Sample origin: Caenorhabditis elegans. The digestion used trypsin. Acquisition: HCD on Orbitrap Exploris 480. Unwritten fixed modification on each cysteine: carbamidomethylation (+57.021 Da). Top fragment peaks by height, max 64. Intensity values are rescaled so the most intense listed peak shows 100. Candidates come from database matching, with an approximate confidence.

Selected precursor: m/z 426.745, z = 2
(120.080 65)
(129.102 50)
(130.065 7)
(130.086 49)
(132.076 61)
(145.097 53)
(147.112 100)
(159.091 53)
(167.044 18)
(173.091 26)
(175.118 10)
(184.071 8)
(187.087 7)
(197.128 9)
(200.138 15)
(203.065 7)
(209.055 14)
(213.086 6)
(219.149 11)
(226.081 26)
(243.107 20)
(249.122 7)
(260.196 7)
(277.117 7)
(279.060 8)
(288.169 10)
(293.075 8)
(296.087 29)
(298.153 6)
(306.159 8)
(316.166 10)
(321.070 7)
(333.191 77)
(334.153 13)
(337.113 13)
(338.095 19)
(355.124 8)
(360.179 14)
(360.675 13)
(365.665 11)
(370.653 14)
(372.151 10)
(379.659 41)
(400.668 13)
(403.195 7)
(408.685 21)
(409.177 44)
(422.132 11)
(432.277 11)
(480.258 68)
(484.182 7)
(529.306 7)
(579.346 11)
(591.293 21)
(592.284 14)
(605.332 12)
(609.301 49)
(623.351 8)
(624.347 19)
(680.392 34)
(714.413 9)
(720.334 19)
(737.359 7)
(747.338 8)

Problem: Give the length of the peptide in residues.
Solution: 8 residues.

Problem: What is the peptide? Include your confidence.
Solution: TATFTALK
Chance of being right: 98%

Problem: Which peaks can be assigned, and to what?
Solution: 120.080 = imm. F | 129.102 = y1-H2O | 130.086 = y1-NH3 | 145.097 = a2 | 147.112 = y1 | 173.091 = b2 | 260.196 = y2 | 403.195 = b4-H2O | 432.277 = y4 | 579.346 = y5 | 680.392 = y6

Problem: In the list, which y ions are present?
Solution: y1, y2, y4, y5 and y6.

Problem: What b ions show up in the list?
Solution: b2.